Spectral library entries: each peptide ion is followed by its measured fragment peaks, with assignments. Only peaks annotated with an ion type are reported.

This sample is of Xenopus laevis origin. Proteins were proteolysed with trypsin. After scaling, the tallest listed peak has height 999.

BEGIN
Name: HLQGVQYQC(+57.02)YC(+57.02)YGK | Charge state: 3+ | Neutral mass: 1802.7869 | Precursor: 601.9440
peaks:
1141.456(181) [y8] 978.382(219) [y7] 961.354(199) [y7-17]
850.312(410) [y6] 826.417(184) [b7] 690.304(226) [y5]
663.352(86) [b6] 535.304(999) [b5] 527.229(299) [y4]
507.310(251) [a5] 484.139(124) [int(C(+57.02)YC(+57.02))] 436.238(477) [b4]
379.213(148) [b3] 367.206(294) [y3] 361.202(231) [b3-18]
324.103(134) [int(C(+57.02)Y)] 296.107(240) [int(C(+57.02)Y-28)] 292.130(231) [int(QY)]
251.151(273) [b2] 223.158(142) [a2] 204.135(252) [y2]
181.100(74) [b3-18^2] 136.076(695) [immonium Y] 133.044(139) [immonium C(cam)]
129.104(74) [y1-18] 110.071(163) [immonium H] 101.072(217) [immonium Q]
84.046(178) [immonium Q-17]
END
Probability: 0.90